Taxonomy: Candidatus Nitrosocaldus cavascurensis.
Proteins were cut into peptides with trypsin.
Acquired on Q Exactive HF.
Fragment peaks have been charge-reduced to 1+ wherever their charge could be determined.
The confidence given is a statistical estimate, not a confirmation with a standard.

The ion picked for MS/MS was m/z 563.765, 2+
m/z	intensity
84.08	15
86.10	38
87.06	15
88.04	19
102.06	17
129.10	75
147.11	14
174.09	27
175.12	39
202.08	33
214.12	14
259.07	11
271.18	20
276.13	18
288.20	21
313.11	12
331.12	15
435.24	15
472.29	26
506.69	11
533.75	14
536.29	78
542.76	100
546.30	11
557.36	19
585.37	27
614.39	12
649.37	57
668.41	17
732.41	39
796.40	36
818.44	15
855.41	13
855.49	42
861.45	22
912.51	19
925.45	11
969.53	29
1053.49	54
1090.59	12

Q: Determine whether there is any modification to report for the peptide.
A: Yes, the following: oxidation on M4 and oxidation on M7.

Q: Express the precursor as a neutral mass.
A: Evaluating 2 × (m/z − 1.00728) gives 1125.515 Da.

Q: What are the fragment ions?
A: imm L/I = 86.10; a1 = 87.06; imm E = 102.06; a2 = 174.09; y1 = 175.12; b2 = 202.08; y2-NH3 = 271.18; y2 = 288.20; b3-H2O = 313.11; b3 = 331.12; y3 = 435.24; y4-CH4SO = 472.29; y4 = 536.29; y5-CH4SO = 585.37; y5 = 649.37; y6-CH4SO = 732.41; y6 = 796.40; y7-CH4SO = 861.45; y7 = 925.45

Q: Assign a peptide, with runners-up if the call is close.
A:
- NSEM(ox)ITM(ox)LR (almost certain, 99%)

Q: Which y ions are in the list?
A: y1, y2, y3, y4, y5, y6 and y7.